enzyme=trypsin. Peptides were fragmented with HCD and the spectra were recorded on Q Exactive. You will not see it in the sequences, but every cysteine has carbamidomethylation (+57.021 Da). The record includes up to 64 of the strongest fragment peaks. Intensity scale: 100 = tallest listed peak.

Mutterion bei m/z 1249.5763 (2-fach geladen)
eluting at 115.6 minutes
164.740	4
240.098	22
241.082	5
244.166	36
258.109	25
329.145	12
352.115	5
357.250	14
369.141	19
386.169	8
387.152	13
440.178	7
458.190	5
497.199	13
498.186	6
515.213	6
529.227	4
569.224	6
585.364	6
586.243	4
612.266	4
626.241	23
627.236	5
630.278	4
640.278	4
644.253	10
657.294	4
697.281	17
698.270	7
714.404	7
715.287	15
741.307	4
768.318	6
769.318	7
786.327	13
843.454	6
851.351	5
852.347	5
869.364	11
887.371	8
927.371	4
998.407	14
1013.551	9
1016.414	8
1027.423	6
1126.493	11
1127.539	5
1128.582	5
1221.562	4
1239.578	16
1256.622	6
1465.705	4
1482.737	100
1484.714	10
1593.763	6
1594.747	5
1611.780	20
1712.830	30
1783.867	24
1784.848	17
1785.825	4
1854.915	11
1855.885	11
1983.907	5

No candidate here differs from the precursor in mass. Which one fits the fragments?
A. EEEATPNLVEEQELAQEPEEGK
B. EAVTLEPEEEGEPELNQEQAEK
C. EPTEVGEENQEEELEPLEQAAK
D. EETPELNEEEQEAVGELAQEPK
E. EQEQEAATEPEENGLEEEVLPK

It is E, EQEQEAATEPEENGLEEEVLPK. Totals of matched b and y ions: 0 for A, 0 for B, 1 for C, 2 for D and 20 for E.

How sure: 99%
Assignments: y2+ +PK = 244.166, y3+ +L = 357.250, y5+ +EV = 585.364, y6+ +E = 714.404, y7+ +E = 843.454, y9+ +GL = 1013.551, y11+ +EN = 1256.622, y13+ +PE = 1482.737, y14+ +E = 1611.780, y15+ +T = 1712.830, y16+ +A = 1783.867, y17+ +A = 1854.915, b2+ +EQ = 258.109, b3+ +E = 387.152, b4+ +Q = 515.213, b5+ +E = 644.253, b6+ +A = 715.287, b7+ +A = 786.327, b8+ +T = 887.371, b9+ +E = 1016.414, y13-NH3+ = 1465.705, y14-H2O+ = 1593.763, y14-NH3+ = 1594.747, b2-H2O+ = 240.098, b2-NH3+ = 241.082, b3-H2O+ = 369.141, b4-H2O+ = 497.199, b4-NH3+ = 498.186, b5-H2O+ = 626.241, b5-NH3+ = 627.236, b6-H2O+ = 697.281, b6-NH3+ = 698.270, b7-H2O+ = 768.318, b8-H2O+ = 869.364, b9-H2O+ = 998.407, int. QEA = 329.145, int. QEQ = 386.169, int. EQEA = 458.190